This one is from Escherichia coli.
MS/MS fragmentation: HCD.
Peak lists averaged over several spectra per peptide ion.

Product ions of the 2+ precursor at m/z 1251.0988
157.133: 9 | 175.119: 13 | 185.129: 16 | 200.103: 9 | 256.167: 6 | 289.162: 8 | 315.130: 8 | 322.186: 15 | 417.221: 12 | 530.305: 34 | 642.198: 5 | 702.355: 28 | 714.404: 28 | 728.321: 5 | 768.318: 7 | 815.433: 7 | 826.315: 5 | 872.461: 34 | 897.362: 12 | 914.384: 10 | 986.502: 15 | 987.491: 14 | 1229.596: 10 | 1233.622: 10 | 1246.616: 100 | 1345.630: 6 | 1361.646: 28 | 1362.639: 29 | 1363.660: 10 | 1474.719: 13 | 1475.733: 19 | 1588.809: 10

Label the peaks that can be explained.
175.119 is y1 +R; 289.162 is y2 +N; 417.221 is y3 +Q; 530.305 is y4 +L; 702.355 is y6 +GD; 815.433 is y7 +L; 872.461 is y8 +G; 986.502 is y9 +N; 1246.616 is y11 +PY; 1361.646 is y12 +D; 1474.719 is y13 +I; 185.129 is b2 +AL; 256.167 is b3 +A; 728.321 is b7; 914.384 is b9 +GE; 1229.596 is y11-NH3; 768.318 is b8-NH3; 897.362 is b9-NH3; 157.133 is a2; 200.103 is AQ internal; 315.130 is AQD internal; 987.491 is y9 isotope; 1362.639 is y12 isotope; 1363.660 is y12 2nd isotope; 1475.733 is y13 isotope

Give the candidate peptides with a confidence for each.
  ALAQDDNGEIIDPYNGLGDLQNR - high

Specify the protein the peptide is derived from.
Multifunctional CCA protein (cca, P06961), residues 97 to 119.

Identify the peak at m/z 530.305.
The peak at m/z 530.305 comes from y4, that is, the last 4 residues (LQNR), charge 1+.

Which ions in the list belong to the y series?
y1, y2, y3, y4, y6, y7, y8, y9, y11, y12 and y13.